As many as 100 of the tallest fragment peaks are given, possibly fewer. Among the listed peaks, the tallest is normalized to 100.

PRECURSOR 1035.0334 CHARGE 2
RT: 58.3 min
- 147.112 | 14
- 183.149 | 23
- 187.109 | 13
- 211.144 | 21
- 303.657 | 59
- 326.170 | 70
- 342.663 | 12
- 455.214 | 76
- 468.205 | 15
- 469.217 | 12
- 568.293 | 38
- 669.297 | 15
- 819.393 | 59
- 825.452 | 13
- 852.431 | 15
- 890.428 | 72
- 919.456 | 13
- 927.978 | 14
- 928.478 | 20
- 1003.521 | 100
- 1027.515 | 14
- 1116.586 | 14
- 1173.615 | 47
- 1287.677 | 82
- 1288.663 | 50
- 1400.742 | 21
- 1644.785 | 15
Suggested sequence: DVPLDEINGILASANDWVK
Conf.: 0.99
Close rivals: none in contention
Mods: none
Theoretical neutral mass: 2068.0477 Da
Error: +2.2 ppm
Intensity explained: 79%
Bonds covered: 10 of 18
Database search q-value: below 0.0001
Precursor neutral mass: 2068.052 Da
Order not fixed by the main ion series: D1-V2, P3-L4, D5-E6, S13-V18
Peak annotations:
147.112: y_1
183.149: int(PL-CO)
187.109: a_2
211.144: int(PL)
326.170: int(PLD)
455.214: int(PLDE)
568.293: int(PLDEI)
669.297: b_6
819.393: y_7
890.428: y_8
919.456: y_17-NH3++
927.978: y_17++
928.478: y_17++ 13C
1003.521: y_9
1116.586: y_10
1173.615: y_11
1287.677: y_12
1400.742: y_13
1644.785: y_15

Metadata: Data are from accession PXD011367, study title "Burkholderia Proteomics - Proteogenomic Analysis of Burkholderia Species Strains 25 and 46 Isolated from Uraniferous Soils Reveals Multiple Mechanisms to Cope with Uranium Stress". The sample comes from Burkholderia sp. H5.7(2011). The sample was digested using trypsin. The peptides were measured on Q Exactive.